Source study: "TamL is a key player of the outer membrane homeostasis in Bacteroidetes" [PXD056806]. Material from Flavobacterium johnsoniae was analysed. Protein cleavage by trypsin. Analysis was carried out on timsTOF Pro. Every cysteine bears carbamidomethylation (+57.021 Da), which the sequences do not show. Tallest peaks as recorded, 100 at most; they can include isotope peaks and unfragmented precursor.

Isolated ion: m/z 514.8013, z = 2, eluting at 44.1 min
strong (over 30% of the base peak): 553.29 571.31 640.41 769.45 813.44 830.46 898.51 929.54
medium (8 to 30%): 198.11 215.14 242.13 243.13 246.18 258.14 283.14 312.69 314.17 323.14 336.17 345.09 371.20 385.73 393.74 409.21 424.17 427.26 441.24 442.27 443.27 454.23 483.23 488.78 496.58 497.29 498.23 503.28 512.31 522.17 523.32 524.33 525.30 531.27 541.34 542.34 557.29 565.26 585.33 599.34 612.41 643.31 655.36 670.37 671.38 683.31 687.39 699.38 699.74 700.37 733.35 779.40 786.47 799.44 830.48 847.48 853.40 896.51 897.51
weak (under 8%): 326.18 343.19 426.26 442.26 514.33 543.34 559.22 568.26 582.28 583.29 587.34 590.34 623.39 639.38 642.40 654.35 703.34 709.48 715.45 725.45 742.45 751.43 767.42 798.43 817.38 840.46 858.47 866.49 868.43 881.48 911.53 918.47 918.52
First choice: VVDKVVEQL
Probability: 99%
Calculated monoisotopic mass: 1027.5914 Da; Precursor mass error: -3.2 ppm; Share of listed intensity explained: 34%; Backbone bonds with an ion: 8 of 8; From protein: ADP-heptose:LPS heptosyltransferase (SAMN05444388_101900, A0A1M5HKM3); Order taken from the database: none
Peak labels: 243.13 = y2-17, 314.17 = b3, 371.20 = y3-18, 442.27 = b4, 443.27 = b4 M+1, 523.32 = b5-18, 524.33 = b5-18 M+1, 541.34 = b5, 587.34 = y5, 612.41 = a6, 640.41 = b6, 715.45 = y6, 751.43 = b7-18, 769.45 = b7, 813.44 = y7-17, 830.46 = y7, 897.51 = b8, 911.53 = y8-18, 929.54 = y8